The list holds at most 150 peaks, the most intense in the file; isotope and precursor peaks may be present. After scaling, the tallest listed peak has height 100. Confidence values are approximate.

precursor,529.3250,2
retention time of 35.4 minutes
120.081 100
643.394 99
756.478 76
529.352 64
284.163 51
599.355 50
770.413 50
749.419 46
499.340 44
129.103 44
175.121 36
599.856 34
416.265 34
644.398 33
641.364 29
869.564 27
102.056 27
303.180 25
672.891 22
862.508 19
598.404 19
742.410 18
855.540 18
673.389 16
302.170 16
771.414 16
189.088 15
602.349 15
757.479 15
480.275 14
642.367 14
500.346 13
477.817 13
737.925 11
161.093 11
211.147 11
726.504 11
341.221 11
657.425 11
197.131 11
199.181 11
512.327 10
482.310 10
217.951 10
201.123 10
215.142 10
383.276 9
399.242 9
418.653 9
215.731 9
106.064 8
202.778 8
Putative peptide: STLLNLLAGR (0.99)
PTMs: none
Calculated monoisotopic mass: 1056.6291 Da
Error: +6.0 ppm
Intensity explained: 36%
Bonds covered: 6 of 9
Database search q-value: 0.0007
Protein match: ABC transporter (DEACI_2874, A0A8S0WZW2)
Residues: 359-368
Taxon: Acididesulfobacillus acetoxydans
Measured neutral mass: 1056.635 Da
Matched peaks: a2 at 161.093 | y1 at 175.121 | b2 at 189.088 | b3-H2O at 284.163 | b3 at 302.170 | y3 at 303.180 | int(LLN) at 341.221 | y4-NH3 at 399.242 | y4 at 416.265 | y5-NH3 at 512.327 | y6 at 643.394 | y6 M+1 at 644.398 | y7 at 756.478 | y7 M+1 at 757.479 | y8 at 869.564
Another precursor seems to contribute: LRLEEEFGGEVEKVPVKR [z=4] - y4 at 499.340 | y5 at 598.404 | b5 at 641.364 | y6 at 726.504 | b6 at 770.413

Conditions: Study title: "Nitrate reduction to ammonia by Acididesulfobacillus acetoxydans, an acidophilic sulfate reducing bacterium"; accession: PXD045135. The sample under study is from Acididesulfobacillus acetoxydans. The sample: strain: DSM 29876; material: cells; medium: anoxic basal medium with glycerol and yeast extract; time: mid-exponential phase; treatment: nitrate as electron acceptor (20 mM nitrate). Proteins were proteolysed with trypsin. The mass spectrometer used was Orbitrap Exploris 480, with HCD as the fragmentation method.